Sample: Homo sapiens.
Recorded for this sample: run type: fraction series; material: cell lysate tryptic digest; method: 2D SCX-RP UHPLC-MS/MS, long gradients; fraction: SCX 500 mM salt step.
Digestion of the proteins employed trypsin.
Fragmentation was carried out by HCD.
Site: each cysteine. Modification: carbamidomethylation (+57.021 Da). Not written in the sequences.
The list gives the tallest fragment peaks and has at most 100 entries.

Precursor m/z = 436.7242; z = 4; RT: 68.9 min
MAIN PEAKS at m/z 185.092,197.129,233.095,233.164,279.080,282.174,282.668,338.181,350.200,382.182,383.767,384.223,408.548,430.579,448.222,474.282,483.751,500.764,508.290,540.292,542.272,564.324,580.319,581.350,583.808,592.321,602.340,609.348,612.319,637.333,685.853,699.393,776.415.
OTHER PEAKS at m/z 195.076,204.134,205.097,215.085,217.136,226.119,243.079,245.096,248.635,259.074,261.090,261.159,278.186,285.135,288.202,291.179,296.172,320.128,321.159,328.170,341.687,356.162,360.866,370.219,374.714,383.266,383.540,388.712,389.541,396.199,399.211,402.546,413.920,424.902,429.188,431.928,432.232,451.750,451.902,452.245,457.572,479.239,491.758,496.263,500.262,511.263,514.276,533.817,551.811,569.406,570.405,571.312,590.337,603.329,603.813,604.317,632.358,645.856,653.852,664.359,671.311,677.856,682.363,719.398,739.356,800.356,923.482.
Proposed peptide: EMLFGSLARPGHPM(ox)GK [99%]
PTMs: oxidation on M14 | Monoisotopic mass: 1742.8596 Da | Explained intensity: 28% | Cleavages seen: 9 of 15 | From protein: Nardilysin (NRDC, O43847) | Residues the ladder does not order: E1-M2, A8-R9, P10-H12, P13-M14, G15-K16
Marked peaks: 204.134 is y2 | 233.095 is a2 | 243.079 is b2-H2O | 261.090 is b2 | 356.162 is b3-H2O | 384.223 is y4-CH4SO | 389.541 is y11³⁺ | 408.548 is y12³⁺ | 448.222 is y4 | 451.750 is y9-CH4SO²⁺ | 457.572 is y13³⁺ | 483.751 is y9²⁺ | 508.290 is y10-CH4SO²⁺ | 540.292 is y10²⁺ | 551.811 is y11-CH4SO²⁺ | 580.319 is y12-CH4SO²⁺ | 583.808 is y11²⁺ | 612.319 is y12²⁺ | 653.852 is y13-CH4SO²⁺ | 685.853 is y13²⁺ | 739.356 is y7